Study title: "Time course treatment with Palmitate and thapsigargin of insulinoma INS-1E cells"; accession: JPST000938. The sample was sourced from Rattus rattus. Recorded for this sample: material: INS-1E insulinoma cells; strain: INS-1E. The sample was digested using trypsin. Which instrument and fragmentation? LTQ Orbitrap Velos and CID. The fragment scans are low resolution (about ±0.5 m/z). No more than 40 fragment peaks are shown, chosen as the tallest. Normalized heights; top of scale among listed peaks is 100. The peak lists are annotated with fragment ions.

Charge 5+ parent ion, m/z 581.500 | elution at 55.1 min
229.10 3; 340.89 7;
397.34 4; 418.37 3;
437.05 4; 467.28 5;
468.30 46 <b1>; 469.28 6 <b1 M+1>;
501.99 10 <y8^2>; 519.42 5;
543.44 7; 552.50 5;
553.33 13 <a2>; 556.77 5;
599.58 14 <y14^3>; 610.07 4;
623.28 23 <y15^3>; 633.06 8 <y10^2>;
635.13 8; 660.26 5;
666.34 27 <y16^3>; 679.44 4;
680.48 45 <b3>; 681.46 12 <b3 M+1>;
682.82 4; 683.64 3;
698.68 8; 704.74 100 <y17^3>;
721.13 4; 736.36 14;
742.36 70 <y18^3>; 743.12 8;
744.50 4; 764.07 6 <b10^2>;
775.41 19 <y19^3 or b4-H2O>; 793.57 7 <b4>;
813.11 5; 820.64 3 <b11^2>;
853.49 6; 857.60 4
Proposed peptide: (+304.21)-YLVLDEADRM(+15.99)LDM(+15.99)GFEPQIRR
Probability correct: 98%
Not ruled out: nothing close
Modified residues: an iTRAQ 8-plex tag on the N-terminus, oxidation on M10 and oxidation on M13 | Formula: C119[13C]7H203N34[15N]O39S2 | Intensity explained: 76% | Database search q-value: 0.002 | Measured neutral mass: 2902.464 Da | Stretches of unproven order: L2-V3, D8-M10, D12-M13, G14-R21